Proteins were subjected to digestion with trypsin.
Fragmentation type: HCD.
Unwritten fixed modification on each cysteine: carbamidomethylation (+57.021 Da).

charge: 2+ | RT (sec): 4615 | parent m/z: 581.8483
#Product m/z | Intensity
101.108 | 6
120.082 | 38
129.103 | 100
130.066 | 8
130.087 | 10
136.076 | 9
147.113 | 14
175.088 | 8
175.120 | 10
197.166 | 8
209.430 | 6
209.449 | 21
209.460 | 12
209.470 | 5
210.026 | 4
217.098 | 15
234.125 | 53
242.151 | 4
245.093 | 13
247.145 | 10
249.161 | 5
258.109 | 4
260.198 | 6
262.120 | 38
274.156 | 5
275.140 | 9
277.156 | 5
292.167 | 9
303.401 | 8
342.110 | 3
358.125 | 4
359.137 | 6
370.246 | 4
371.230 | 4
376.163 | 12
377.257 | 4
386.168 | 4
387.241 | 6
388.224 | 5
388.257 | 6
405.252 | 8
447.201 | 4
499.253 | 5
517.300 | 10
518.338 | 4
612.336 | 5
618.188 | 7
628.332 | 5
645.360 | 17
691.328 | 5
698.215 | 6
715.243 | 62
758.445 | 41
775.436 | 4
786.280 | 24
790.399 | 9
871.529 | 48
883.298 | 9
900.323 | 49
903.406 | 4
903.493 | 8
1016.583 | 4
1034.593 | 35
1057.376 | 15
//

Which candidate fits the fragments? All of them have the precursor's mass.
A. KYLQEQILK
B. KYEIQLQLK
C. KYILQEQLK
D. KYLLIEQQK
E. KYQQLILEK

The answer is KYILQEQLK, option C. b and y ions with a match: 10 for A, 10 for B, 15 for C, 9 for D and 5 for E.

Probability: 99%
Marked peaks: 129.103 -> y1-18; 871.529 -> y7; 758.445 -> y6; 1034.593 -> y8; 645.360 -> y5; 147.113 -> y1; 517.300 -> y4; 130.087 -> y1-17; 292.167 -> b2; 136.076 -> Imm-Y; 275.140 -> b2-17; 903.493 -> b7; 405.252 -> b3; 101.108 -> a1; 260.198 -> y2; 387.241 -> b3-18; 388.257 -> y3; 274.156 -> b2-18; 499.253 -> internal LQEQ; 628.332 -> y5-17; 388.224 -> b6(2+); 386.168 -> internal QEQ; 371.230 -> y3-17; 370.246 -> y3-18; 1016.583 -> b8; 518.338 -> b4; 377.257 -> a3; 775.436 -> b6